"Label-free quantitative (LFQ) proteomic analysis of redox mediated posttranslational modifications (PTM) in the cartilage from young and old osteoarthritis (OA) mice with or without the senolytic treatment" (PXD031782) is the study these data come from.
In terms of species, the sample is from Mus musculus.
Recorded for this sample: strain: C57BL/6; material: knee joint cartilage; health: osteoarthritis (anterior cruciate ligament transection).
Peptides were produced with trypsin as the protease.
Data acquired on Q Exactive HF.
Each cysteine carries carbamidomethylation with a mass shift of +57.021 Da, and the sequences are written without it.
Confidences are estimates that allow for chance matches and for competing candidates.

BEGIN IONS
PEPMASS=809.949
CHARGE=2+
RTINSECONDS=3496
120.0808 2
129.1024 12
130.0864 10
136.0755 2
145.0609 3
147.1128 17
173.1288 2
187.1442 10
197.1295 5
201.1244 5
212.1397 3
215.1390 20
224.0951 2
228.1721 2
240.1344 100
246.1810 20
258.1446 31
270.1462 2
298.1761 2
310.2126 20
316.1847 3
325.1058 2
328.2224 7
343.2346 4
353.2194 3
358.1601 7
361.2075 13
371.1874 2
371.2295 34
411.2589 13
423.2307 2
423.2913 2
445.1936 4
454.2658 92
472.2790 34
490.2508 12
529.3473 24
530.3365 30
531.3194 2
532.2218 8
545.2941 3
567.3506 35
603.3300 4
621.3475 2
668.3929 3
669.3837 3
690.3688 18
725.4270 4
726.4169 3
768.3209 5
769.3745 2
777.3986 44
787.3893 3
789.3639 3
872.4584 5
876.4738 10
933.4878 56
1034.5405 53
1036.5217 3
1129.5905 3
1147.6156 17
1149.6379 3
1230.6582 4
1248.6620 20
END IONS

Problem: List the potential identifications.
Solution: (+43.01)-TILTLTGVSSLEDVK 0.90

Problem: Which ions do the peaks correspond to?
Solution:
129.1024: y1-H2O
130.0864: y1-NH3
145.0609: b1
147.1128: y1
173.1288: int. SL-CO
187.1442: int. LT-CO
197.1295: int. LT-H2O
201.1244: int. SL
215.1390: int. LT
228.1721: y2-H2O
240.1344: b2-H2O
246.1810: y2
258.1446: b2
298.1761: int. TLT-H2O
310.2126: int. ILT-H2O
316.1847: int. TLT
328.2224: int. ILT
343.2346: a3
353.2194: b3-H2O
358.1601: int. LED
361.2075: y3
371.2295: b3
445.1936: int. SLED
454.2658: b4-H2O
472.2790: b4
490.2508: y4
567.3506: b5-H2O
603.3300: y5
668.3929: b6-H2O
690.3688: y6
725.4270: b7-H2O
777.3986: y7
876.4738: y8
933.4878: y9
1034.5405: y10
1147.6156: y11
1230.6582: y12-H2O
1248.6620: y12

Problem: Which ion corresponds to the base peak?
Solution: At m/z 240.1344: b2-H2O, corresponding to the first 2 residues (TI), charge 1+ after loss of water.

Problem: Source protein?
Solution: Glycerol-3-phosphate phosphatase (Pgp, Q8CHP8), residues 276 to 290.